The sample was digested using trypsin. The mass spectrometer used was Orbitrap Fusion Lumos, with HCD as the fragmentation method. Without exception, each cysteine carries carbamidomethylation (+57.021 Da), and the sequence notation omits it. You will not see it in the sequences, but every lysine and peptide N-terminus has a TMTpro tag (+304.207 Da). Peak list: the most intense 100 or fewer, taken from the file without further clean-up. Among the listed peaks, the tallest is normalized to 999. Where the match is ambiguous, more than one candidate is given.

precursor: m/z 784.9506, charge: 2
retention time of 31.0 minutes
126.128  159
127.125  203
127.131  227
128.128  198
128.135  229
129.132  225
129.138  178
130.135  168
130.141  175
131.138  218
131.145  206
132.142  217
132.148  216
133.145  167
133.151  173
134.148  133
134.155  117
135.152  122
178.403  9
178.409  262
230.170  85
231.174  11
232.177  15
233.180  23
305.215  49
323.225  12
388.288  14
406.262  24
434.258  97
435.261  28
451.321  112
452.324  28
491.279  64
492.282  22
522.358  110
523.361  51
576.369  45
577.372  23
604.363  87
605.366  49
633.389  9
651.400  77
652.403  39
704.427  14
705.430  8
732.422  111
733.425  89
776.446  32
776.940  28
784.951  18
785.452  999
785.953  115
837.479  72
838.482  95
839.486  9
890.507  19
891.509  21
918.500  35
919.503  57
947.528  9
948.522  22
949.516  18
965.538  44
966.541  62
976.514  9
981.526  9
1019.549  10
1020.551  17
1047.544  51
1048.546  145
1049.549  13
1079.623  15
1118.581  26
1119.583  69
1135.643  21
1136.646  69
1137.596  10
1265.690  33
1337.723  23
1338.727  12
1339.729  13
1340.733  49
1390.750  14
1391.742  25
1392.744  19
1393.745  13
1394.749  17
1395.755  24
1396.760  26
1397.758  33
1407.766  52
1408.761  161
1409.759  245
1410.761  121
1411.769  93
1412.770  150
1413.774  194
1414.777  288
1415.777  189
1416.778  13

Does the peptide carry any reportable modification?
The answer is no.

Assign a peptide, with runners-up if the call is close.
EGIQWEAK
P(correct): 99%

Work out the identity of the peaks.
126.128 tag reporter, 127.125 tag reporter, 127.131 tag reporter, 128.128 tag reporter, 128.135 tag reporter, 129.132 tag reporter, 129.138 tag reporter, 130.135 tag reporter, 130.141 tag reporter, 131.138 tag reporter, 131.145 tag reporter, 132.142 tag reporter, 132.148 tag reporter, 133.145 tag reporter, 133.151 tag reporter, 134.148 tag reporter, 134.155 tag reporter, 135.152 tag reporter, 305.215 cleaved tag, 406.262 a1, 434.258 b1, 435.261 b1 isotope, 451.321 y1, 452.324 y1 isotope, 491.279 b2, 492.282 b2 isotope, 522.358 y2, 523.361 y2 isotope, 576.369 a3, 577.372 a3 isotope, 604.363 b3, 605.366 b3 isotope, 633.389 y3-H2O, 651.400 y3, 652.403 y3 isotope, 704.427 a4, 705.430 a4 isotope, 732.422 b4, 733.425 b4 isotope, 784.951 parent++, 837.479 y4, 890.507 a5, 891.509 a5 isotope, 918.500 b5, 947.528 y5-H2O, 965.538 y5, 1019.549 a6, 1047.544 b6, 1118.581 b7, 1135.643 y7

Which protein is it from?
Chromodomain-helicase-DNA-binding protein 4 (CHD4, Q14839), residues 417 to 424.